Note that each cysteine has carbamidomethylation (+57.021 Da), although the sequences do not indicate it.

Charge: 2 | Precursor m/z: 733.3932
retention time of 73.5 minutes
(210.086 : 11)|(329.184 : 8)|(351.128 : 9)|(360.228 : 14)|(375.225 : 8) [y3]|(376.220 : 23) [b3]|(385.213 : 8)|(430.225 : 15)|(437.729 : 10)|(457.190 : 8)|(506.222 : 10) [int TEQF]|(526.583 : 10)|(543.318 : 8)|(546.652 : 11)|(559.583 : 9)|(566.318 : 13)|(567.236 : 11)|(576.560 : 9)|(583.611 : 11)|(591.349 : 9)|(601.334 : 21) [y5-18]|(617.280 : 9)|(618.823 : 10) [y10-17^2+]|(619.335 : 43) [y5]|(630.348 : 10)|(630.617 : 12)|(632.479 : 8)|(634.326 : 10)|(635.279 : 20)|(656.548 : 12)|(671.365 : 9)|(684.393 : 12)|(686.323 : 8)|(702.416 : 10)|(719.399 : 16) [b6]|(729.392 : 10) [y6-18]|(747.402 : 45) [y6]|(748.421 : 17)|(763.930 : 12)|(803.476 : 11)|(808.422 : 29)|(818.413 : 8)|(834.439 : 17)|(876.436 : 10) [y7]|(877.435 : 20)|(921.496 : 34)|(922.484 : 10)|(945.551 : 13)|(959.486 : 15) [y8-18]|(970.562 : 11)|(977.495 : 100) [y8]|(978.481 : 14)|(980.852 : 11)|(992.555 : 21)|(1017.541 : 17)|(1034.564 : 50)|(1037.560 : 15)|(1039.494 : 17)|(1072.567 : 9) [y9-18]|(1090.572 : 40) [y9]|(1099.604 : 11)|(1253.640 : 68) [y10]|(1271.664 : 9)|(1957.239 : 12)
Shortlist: {"LVYITEQFPDLK": 0.98}
Modifications: none
Explained intensity: 40%
Cleavages seen: 7 of 11
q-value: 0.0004

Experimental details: Enzyme used for proteolysis: trypsin. The mass spectrometer was timsTOF Pro.